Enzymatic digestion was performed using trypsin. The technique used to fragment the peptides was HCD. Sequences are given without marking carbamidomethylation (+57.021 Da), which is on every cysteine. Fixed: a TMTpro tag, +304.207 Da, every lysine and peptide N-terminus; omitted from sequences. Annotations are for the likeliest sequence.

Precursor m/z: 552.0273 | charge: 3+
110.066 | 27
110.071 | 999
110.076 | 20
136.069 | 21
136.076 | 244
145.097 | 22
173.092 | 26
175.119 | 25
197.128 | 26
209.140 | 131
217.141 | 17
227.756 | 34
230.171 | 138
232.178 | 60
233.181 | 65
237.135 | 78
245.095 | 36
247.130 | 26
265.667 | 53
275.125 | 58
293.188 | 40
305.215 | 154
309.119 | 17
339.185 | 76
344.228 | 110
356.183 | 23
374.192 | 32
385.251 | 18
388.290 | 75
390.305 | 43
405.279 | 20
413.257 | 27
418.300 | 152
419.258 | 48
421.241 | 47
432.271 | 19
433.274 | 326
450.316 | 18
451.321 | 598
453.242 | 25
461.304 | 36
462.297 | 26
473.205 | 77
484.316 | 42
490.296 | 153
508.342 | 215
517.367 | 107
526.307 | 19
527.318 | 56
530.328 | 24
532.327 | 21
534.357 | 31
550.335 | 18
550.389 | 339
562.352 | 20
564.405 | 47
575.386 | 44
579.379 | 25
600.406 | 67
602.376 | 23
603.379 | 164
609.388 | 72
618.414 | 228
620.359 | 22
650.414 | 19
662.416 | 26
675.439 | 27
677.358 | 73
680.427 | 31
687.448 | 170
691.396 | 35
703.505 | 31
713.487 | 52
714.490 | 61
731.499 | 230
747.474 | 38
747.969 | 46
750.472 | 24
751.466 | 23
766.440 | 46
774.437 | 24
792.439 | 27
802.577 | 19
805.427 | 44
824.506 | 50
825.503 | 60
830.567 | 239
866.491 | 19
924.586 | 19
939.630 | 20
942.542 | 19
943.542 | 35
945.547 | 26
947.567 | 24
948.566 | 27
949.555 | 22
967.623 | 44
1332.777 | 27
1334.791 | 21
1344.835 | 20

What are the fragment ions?
y(1) +K	451.321
y(2) +V	550.389
y(3) +H	687.448
y(3)²⁺	344.228
y(4) +H	824.506
b(1) +I	418.300
b(2) +V	517.367
b(3) +T	618.414
b(4) +I	731.499
b(5) +V	830.567
b(6) +H	967.623
b(6)²⁺	484.316
b(8)²⁺ +HV	602.376
b(3)-H2O	600.406
b(4)-H2O	713.487
a(1)	390.305
a(4)	703.505
a(5)	802.577
a(6)	939.630
internal VH-CO	209.140
internal VH	237.135
internal HH-CO	247.130
internal HH	275.125
internal VHH	374.192
Imm-H	110.071
cleaved tag	305.215

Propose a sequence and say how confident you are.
{"IVTIVHHVK": "secure"}